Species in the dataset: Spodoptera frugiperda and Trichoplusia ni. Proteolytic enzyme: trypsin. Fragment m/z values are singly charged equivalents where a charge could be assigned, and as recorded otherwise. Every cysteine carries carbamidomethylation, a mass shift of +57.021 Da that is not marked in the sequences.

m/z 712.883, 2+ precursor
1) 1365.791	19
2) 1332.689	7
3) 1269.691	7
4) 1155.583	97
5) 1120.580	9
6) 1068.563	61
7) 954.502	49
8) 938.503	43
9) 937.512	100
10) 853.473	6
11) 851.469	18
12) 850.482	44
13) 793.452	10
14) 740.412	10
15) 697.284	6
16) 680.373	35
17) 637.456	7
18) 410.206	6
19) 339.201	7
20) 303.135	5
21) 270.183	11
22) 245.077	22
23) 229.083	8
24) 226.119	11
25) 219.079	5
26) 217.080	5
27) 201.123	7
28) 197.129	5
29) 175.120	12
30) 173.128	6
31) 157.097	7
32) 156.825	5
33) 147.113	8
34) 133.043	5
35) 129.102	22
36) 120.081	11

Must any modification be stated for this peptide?
The answer is no.

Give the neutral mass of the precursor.
1423.751 Da, obtained as 2 × (m/z − 1.00728).

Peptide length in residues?
14 residues in total.

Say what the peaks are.
- y1+, 175.120
- y6+, 680.373
- y7+, 793.452
- y8+, 850.482
- y9+, 937.512
- y10+, 1068.563
- y11+, 1155.583
- b2+, 157.097
- b3+, 270.183
- b4-H2O+, 339.201
- a2+, 129.102
- LS-CO internal, 173.128
- LS internal, 201.123
- SM internal, 219.079

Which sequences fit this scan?
- GVLSMSGLSYGVVR (99%)

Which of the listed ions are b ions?
b2 and b3.